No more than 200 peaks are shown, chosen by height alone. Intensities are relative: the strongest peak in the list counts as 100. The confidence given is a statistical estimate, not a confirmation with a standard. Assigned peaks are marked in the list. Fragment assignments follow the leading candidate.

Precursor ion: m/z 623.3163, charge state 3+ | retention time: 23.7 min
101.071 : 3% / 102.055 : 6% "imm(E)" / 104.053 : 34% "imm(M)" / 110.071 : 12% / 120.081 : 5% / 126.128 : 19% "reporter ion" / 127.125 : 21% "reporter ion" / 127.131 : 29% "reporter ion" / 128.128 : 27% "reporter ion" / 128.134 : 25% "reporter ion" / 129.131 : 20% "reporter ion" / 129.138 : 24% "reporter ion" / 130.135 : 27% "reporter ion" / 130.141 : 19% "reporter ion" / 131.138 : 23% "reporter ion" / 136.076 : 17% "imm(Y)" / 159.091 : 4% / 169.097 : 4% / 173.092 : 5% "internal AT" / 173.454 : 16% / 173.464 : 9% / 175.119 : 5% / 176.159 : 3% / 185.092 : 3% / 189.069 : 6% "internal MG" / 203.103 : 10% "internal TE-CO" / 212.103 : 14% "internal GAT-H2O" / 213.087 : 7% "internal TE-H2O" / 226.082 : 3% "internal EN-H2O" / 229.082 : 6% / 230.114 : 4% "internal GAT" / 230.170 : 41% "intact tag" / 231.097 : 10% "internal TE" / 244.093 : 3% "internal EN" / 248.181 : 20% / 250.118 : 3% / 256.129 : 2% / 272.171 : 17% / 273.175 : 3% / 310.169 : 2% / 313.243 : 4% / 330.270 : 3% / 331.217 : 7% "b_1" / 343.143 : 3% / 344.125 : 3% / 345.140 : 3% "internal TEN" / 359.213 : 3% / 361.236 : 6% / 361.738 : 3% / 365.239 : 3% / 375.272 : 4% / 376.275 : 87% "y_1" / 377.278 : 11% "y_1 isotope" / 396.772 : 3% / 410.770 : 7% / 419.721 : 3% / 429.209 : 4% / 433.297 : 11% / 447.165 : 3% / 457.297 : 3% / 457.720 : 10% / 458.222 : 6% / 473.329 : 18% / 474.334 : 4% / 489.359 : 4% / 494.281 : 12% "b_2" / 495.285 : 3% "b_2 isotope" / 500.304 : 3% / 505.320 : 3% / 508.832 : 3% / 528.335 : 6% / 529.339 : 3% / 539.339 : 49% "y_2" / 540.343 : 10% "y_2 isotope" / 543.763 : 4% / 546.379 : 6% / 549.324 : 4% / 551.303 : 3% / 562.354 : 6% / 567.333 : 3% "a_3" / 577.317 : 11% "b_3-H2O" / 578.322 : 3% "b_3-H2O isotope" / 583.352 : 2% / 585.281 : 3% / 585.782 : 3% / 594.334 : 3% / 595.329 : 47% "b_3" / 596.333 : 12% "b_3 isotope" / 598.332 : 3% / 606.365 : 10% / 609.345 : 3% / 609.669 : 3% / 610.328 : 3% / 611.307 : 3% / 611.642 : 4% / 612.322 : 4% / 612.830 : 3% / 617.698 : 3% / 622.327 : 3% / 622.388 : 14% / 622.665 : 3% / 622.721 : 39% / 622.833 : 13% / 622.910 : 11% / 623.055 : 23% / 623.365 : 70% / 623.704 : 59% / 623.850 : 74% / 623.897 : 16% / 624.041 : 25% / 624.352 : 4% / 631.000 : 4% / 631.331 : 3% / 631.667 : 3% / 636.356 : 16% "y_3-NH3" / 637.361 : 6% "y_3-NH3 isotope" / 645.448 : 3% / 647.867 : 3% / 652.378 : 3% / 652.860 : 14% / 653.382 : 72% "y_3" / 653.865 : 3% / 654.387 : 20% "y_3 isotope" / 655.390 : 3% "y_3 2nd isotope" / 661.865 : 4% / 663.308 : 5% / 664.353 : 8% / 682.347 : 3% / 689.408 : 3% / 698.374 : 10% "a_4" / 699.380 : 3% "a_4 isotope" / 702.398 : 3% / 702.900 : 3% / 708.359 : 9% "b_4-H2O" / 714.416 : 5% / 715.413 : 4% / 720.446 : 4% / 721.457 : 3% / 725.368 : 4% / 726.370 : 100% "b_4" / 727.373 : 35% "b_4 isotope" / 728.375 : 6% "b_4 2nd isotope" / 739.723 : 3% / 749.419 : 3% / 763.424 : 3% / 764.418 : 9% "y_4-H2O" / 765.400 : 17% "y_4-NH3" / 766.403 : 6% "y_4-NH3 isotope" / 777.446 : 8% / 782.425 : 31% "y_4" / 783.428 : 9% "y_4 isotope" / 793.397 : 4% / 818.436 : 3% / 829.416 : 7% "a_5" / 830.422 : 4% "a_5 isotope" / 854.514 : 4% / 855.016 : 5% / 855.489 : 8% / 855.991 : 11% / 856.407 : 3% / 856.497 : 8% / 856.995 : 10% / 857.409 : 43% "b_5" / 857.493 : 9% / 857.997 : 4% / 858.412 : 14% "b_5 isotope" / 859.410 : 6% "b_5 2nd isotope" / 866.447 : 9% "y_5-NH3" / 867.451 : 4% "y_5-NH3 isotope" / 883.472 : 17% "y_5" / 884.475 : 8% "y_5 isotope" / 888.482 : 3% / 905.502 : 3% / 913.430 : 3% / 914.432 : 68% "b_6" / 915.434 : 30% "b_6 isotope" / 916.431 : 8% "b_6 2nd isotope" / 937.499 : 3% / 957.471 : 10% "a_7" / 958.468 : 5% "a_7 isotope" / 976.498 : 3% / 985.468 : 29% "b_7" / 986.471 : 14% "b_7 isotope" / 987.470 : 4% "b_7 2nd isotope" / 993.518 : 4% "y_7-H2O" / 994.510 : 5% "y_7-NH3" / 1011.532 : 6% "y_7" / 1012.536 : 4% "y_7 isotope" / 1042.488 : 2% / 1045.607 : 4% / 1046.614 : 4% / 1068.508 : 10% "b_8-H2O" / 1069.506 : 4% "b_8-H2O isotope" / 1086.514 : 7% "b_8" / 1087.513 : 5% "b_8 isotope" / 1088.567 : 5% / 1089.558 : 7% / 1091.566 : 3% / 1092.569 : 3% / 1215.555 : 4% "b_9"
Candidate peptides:
1. [TMT6plex]-TYTMMGATENYK[TMT6plex]	firm
Mods: a TMT 6/10/11-plex tag on the N-terminus and a TMT 6/10/11-plex tag on K12
Calculated monoisotopic mass: 1866.9262 Da
Mass error: +0.5 ppm
Cleavages seen: 11 of 11
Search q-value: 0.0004
From protein: Kinesin-like protein KIF9 (KIF9, Q9HAQ2)
Location: 100-111
Stretches of unproven order: none

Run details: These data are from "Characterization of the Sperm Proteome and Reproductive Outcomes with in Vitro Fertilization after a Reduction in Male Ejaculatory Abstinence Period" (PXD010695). Species of origin: Homo sapiens. The sample: material: sperm from semen; clinical group: normal. Cleavage enzyme: trypsin. Instrument: Orbitrap Fusion, HCD.